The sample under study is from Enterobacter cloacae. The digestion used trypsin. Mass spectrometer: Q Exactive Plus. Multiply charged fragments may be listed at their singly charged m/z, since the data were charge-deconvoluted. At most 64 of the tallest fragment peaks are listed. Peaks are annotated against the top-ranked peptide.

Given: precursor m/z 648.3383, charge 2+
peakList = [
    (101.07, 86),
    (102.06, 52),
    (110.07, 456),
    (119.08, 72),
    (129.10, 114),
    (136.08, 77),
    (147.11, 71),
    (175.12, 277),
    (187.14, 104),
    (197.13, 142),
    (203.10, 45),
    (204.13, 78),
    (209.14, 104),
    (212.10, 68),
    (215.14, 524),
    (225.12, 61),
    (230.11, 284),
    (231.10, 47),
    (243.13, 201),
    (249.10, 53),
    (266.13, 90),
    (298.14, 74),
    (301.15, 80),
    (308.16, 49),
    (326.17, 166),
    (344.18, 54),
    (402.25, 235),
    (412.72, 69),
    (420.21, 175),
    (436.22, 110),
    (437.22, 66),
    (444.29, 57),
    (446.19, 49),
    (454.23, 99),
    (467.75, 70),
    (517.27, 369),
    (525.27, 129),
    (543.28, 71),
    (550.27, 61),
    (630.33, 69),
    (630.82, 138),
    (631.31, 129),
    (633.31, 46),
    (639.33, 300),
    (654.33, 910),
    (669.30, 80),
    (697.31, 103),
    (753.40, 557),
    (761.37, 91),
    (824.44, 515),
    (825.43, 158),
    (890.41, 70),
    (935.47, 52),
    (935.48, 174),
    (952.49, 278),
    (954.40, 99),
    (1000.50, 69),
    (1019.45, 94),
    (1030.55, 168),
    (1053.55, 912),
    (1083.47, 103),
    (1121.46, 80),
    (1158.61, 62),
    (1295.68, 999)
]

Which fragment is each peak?
175.12	y1 +R
402.25	y3 +NL
517.27	y4 +D
654.33	y5 +H
753.40	y6 +V
824.44	y7 +A
412.72	y7^2
952.49	y8 +Q
1053.55	y9 +T
243.13	b2 +EL
344.18	b3 +T
543.28	b5 +QA
935.47	y8-17
467.75	y8-18^2
225.12	b2-18
326.17	b3-18
454.23	b4-18
525.27	b5-18
102.06	a1
215.14	a2
639.33	p-18^2
1295.68	p
212.10	internal TQ-18
230.11	internal TQ
301.15	internal TQA
101.07	immonium Q
110.07	immonium H

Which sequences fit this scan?
ELTQAVHDNLR 0.99

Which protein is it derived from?
Oxidoreductase (WP5S18C02_21270, A0A6S5JK94), residues 107 to 117 (shared; other genes: 8).

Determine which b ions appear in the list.
b2, b3 and b5.

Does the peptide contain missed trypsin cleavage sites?
No site was missed.